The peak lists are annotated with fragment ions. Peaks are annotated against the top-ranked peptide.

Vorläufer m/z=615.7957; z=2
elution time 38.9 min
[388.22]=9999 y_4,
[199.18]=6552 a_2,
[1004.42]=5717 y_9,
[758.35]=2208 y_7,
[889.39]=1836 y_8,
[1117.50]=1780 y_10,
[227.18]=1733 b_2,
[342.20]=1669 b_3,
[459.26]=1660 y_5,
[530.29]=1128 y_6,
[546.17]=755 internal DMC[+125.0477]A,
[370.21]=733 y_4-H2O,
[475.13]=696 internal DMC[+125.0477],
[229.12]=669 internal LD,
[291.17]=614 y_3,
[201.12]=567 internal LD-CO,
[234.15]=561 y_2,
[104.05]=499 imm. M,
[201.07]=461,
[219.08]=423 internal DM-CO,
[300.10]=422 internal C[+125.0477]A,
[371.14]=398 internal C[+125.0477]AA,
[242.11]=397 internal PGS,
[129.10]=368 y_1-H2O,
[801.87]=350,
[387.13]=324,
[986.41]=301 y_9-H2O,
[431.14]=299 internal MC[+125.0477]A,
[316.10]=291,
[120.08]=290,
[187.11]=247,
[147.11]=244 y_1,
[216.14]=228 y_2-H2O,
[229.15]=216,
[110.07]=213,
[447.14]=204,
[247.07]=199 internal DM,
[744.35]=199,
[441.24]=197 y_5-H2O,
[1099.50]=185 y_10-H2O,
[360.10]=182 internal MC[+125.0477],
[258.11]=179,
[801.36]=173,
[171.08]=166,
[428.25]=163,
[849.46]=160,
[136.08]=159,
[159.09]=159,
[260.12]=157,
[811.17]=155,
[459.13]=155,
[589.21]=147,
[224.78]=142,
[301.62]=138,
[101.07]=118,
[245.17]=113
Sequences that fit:
- ILDMC[+125.0477]AAPGSK (very likely)
Measured neutral mass: 1229.577 Da

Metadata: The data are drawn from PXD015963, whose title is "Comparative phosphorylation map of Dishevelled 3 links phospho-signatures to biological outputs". The biological source of the sample is Homo sapiens. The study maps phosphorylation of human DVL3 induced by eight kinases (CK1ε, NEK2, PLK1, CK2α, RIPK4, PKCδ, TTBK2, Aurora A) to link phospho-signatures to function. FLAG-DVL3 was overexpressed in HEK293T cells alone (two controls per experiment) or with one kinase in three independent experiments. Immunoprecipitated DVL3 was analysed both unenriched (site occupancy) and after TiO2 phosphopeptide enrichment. Sample conditions: strain: HEK293T; material: cells, anti-FLAG immunoprecipitate (DVL3 gel band); genotype: FLAG-DVL3 overexpression; treatment: TTBK2 co-expression; extract: unenriched digest. Digestion: trypsin. The instrument was LTQ Orbitrap Elite, and the fragmentation method was HCD.